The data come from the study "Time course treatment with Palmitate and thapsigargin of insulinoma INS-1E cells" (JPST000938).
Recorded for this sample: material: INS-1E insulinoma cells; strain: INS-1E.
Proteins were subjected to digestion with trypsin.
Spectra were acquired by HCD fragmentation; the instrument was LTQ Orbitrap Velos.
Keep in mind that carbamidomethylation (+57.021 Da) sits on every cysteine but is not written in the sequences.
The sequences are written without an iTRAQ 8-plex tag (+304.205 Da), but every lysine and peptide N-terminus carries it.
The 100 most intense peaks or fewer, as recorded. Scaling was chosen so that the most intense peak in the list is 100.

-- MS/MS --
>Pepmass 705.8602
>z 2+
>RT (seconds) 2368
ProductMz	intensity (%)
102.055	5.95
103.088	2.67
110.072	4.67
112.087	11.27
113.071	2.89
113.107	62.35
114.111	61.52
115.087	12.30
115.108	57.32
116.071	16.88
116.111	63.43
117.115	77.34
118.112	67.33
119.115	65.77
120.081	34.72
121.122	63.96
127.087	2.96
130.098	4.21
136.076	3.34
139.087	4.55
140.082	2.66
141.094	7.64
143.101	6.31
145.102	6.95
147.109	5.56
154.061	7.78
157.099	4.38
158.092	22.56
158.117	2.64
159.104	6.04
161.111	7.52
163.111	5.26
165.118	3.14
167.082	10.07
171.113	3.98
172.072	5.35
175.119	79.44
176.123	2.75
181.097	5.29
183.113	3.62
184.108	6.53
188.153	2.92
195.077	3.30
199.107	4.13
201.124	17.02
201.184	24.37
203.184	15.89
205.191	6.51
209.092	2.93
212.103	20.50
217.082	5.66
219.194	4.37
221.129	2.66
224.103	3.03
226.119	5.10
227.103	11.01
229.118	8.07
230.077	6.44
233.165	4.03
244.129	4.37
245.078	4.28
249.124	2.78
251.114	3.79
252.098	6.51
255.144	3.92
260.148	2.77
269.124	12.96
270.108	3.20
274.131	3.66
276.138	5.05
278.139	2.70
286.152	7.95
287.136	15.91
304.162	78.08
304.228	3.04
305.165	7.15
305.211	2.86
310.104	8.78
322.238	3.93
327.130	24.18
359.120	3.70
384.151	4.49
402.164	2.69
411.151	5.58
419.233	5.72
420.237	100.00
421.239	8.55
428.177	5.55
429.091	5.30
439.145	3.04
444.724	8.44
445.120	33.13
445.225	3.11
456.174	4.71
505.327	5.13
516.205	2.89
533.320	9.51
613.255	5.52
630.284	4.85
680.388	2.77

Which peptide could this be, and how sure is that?
1) DIFTPNDER - 99%

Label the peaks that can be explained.
102.055 imm(E), 112.087 imm(R-NH3), 113.107 tag reporter, 114.111 tag reporter, 115.108 tag reporter, 116.111 tag reporter, 117.115 tag reporter, 118.112 tag reporter, 119.115 tag reporter, 121.122 tag reporter, 158.092 y1-NH3, 171.113 internal-TP-CO, 175.119 y1, 176.123 y1 iso1, 181.097 internal-TP-H2O, 184.108 internal-PN-CO, 199.107 internal-TP, 212.103 internal-PN, 217.082 internal-DE-CO, 221.129 internal-FT-CO, 230.077 internal-ND, 245.078 internal-DE, 249.124 internal-FT, 286.152 y2-H2O, 287.136 y2-NH3, 304.162 y2, 305.165 y2 iso1, 305.211 tag ion, 327.130 internal-PND, 359.120 internal-NDE, 402.164 y3-NH3, 420.237 b1, 421.239 b1 iso1, 428.177 internal-TPND, 456.174 internal-PNDE, 505.327 a2, 516.205 y4-NH3, 533.320 b2, 613.255 y5-NH3, 630.284 y5, 680.388 b3

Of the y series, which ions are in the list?
y1, y2 and y5.

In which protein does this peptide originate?
Exocyst complex component 1 (Exoc1, A0A8I5ZLJ5, Rattus norvegicus), residues 11 to 19.

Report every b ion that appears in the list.
b1, b2 and b3.